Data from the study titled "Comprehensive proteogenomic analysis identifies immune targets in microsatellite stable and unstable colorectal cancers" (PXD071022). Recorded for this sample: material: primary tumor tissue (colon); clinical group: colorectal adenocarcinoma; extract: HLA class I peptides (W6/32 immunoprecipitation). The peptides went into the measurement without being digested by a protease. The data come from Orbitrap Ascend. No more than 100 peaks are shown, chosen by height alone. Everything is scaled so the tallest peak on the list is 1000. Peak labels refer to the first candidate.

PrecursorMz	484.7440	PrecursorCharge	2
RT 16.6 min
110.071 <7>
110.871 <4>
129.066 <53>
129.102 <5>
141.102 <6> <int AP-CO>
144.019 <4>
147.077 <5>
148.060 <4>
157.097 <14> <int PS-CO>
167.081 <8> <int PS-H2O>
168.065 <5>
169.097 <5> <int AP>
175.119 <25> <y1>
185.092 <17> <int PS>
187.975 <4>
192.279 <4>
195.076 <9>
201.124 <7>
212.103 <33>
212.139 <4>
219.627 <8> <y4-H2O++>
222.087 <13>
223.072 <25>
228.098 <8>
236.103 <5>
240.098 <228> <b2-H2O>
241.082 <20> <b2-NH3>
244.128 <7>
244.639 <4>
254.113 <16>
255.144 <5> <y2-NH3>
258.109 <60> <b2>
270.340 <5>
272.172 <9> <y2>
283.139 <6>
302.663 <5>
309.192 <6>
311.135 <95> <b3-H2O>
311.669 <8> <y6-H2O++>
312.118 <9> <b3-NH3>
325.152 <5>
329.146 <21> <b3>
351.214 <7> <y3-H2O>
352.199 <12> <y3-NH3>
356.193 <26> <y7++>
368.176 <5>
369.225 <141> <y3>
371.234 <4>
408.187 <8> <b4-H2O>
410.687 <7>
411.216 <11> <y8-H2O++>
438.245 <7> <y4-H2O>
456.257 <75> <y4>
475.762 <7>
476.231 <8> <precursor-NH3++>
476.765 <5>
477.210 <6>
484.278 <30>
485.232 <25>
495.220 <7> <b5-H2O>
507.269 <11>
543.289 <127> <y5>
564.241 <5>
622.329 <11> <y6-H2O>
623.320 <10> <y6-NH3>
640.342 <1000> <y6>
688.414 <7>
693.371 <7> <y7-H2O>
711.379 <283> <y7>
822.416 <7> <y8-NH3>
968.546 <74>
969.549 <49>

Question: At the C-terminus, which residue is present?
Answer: Arginine, symbol R.

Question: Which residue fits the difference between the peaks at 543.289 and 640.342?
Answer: That is a gap of 97.053, so it matches proline (P) (residue mass 97.053).

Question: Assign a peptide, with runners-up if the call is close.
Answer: EQAPSSPPR [confident]